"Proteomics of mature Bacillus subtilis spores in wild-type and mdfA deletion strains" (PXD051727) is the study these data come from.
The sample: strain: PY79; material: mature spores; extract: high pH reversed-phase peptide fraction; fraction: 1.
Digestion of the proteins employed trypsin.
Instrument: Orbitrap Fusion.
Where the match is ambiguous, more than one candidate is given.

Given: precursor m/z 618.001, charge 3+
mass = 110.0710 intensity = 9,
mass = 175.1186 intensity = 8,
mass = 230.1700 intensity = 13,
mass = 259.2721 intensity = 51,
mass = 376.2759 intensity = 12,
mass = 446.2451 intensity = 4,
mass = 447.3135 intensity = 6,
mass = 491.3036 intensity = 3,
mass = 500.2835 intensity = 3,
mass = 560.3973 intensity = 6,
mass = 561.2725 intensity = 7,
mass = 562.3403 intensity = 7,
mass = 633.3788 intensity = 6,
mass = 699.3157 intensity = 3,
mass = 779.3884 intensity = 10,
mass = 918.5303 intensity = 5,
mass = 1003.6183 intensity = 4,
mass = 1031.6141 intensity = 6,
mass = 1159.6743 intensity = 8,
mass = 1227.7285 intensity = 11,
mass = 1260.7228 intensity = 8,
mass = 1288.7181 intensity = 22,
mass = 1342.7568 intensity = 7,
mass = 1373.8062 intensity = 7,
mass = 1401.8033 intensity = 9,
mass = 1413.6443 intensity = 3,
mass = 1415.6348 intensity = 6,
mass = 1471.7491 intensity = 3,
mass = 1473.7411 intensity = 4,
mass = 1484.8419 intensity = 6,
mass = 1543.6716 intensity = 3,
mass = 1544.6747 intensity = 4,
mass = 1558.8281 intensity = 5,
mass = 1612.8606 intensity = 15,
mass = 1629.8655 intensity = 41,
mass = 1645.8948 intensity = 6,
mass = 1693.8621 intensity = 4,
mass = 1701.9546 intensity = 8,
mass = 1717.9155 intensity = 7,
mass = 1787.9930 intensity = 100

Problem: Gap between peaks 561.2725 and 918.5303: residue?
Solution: Gap: 357.2578 | Match: lysine (K) with a TMT 6/10/11-plex tag | Residue mass: 357.2579

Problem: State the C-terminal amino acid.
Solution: R (arginine).

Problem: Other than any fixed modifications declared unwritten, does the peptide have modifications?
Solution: Yes. To report: a TMT 6/10/11-plex tag on the N-terminus, a TMT 6/10/11-plex tag on K4 and oxidation on M9.

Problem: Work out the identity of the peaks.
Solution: 175.1186: y(1), 230.1700: whole tag, 446.2451: b(2), 500.2835: y(4)-CH4SO, 561.2725: b(3), 918.5303: b(4), 1003.6183: a(5), 1031.6141: b(5), 1159.6743: b(6), 1227.7285: y(8)-CH4SO, 1260.7228: a(7), 1288.7181: b(7), 1342.7568: y(9)-CH4SO, 1373.8062: a(8), 1401.8033: b(8), 1484.8419: b(9)-CH4SO

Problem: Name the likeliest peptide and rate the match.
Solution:
- [TMT6plex]-TDDK[TMT6plex]IQELM[Oxidation]ER (0.99)

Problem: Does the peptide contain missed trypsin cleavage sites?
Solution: The sequence shows 1: after K4.

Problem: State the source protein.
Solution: Succinate dehydrogenase flavoprotein subunit (sdhA, P08065), residues 475 to 485.

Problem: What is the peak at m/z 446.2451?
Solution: m/z 446.2451 is identified as b(2), representing the first 2 residues (TD), charge 1+.

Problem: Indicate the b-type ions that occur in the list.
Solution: b2, b3, b4, b5, b6, b7 and b8.